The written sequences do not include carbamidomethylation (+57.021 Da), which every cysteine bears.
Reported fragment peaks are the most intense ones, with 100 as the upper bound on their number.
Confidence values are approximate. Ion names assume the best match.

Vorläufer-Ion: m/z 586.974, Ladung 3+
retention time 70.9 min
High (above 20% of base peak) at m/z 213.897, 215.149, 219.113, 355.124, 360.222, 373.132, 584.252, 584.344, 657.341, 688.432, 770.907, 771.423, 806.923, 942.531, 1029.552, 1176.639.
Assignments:
* 360.222 = y4
* 942.531 = y9
* 1029.552 = y10
* 1176.639 = y11
* 657.341 = y12^2+
* 770.907 = y15^2+
* 219.113 = b2
* 806.923 = b16^2+
* 771.423 = y7-NH3
Sequence: FAGGLHFSGPK(lac)VEGGVK
How sure: 0.25
Could also be: nothing close
Neutral mass: 1757.900 Da

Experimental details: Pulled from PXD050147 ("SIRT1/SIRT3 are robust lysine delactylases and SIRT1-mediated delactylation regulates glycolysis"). The sample was prepared from Homo sapiens. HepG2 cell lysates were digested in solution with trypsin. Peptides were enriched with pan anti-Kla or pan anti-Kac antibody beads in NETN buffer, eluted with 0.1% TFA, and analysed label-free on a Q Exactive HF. The protease here was trypsin. The instrument was Q Exactive HF, and the fragmentation method was HCD.